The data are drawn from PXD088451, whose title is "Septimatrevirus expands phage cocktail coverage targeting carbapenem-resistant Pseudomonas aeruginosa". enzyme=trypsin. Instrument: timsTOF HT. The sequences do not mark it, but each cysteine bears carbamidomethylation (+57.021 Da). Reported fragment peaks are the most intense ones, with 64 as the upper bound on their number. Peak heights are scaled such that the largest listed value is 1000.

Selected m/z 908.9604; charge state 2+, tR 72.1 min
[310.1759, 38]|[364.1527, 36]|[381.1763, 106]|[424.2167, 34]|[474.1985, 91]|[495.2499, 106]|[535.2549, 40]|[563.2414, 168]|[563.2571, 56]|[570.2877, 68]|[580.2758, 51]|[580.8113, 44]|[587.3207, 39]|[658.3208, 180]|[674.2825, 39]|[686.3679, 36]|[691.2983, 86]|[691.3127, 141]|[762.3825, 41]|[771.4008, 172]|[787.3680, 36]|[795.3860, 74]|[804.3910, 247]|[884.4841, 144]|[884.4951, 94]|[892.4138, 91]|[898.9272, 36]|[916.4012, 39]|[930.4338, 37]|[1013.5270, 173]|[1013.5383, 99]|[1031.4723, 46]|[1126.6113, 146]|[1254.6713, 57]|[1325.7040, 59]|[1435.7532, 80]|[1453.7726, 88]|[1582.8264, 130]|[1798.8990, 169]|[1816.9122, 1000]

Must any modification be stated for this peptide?
Negative.

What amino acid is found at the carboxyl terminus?
Lysine, i.e. K.

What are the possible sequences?
YAEQAQLELIYANYK (confidence 0.99)

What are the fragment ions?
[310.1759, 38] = y2|[364.1527, 36] = b3|[381.1763, 106] = ?|[424.2167, 34] = y3|[474.1985, 91] = b4-H2O|[495.2499, 106] = y4|[535.2549, 40] = ?|[563.2414, 168] = b5|[563.2571, 56] = ?|[570.2877, 68] = ?|[580.2758, 51] = ?|[580.8113, 44] = ?|[587.3207, 39] = ?|[658.3208, 180] = y5|[674.2825, 39] = b6-NH3|[686.3679, 36] = ?|[691.2983, 86] = b6|[691.3127, 141] = ?|[762.3825, 41] = ?|[771.4008, 172] = y6|[787.3680, 36] = b7-NH3|[795.3860, 74] = ?|[804.3910, 247] = b7|[884.4841, 144] = y7|[884.4951, 94] = ?|[892.4138, 91] = ?|[898.9272, 36] = ?|[916.4012, 39] = b8-NH3|[930.4338, 37] = ?|[1013.5270, 173] = y8|[1013.5383, 99] = ?|[1031.4723, 46] = ?|[1126.6113, 146] = y9|[1254.6713, 57] = y10|[1325.7040, 59] = y11|[1435.7532, 80] = y12-H2O|[1453.7726, 88] = y12|[1582.8264, 130] = y13|[1798.8990, 169] = ?|[1816.9122, 1000] = parent

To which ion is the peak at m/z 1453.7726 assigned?
That's y12 at m/z 1453.7726, in other words the last 12 residues (QAQLELIYANYK), charge 1+.

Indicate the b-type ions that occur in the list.
b3, b5, b6 and b7.

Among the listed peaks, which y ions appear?
y2, y3, y4, y5, y6, y7, y8, y9, y10, y11, y12 and y13.

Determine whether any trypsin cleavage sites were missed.
No, none.